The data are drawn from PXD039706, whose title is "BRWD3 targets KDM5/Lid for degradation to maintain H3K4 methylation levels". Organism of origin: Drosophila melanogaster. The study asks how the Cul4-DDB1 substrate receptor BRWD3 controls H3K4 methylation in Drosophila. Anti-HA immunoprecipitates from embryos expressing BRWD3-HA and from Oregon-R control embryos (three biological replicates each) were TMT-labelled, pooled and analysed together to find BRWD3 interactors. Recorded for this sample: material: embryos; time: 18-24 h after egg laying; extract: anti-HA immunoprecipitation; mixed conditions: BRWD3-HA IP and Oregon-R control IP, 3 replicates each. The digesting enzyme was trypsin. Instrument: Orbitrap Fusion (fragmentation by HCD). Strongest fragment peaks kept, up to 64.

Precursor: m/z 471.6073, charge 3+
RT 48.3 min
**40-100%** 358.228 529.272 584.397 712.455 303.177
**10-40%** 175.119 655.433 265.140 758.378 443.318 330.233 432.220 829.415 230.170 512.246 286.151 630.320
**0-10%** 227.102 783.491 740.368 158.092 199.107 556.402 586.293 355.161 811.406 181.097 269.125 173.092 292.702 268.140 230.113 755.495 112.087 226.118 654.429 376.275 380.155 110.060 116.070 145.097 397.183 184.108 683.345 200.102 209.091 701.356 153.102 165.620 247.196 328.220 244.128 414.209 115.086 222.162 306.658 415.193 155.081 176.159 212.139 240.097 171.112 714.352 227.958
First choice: (+229.16)-QLLAGATPEQR (99%)
Modified residues: a TMT 6/10/11-plex tag on the N-terminus; Molecular formula: C58[13C]4H106N17[15N]O19; Mass error: +1.0 ppm; Intensity explained: 89%; Bond coverage: 9 of 10; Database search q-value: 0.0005; Measured neutral mass: 1411.800 Da; Specificity: one end was not made by the enzyme
Ions assigned:
* 175.119 = y1+
* 303.177 = y2+
* 432.220 = y3+
* 529.272 = y4+
* 265.140 = y4++
* 630.320 = y5+
* 701.356 = y6+
* 758.378 = y7+
* 829.415 = y8+
* 358.228 = b1+
* 584.397 = b3+
* 655.433 = b4+
* 712.455 = b5+
* 783.491 = b6+
* 158.092 = y1-NH3+
* 286.151 = y2-NH3+
* 414.209 = y3-H2O+
* 415.193 = y3-NH3+
* 512.246 = y4-NH3+
* 306.658 = y5-H2O++
* 683.345 = y6-H2O+
* 740.368 = y7-H2O+
* 811.406 = y8-H2O+
* 330.233 = a1+
* 443.318 = a2+
* 556.402 = a3+
* 755.495 = a6+
* 145.097 = int(AT-CO)
* 155.081 = int(AT-H2O)
* 171.112 = int(TP-CO)
* 173.092 = int(AT)
* 181.097 = int(TP-H2O)
* 199.107 = int(TP)
* 200.102 = int(AGA)
* 209.091 = int(PE-H2O)
* 227.102 = int(PE)
* 230.113 = int(GAT)
* 355.161 = int(PEQ)
* 112.087 = immonium R-NH3
* 230.170 = whole tag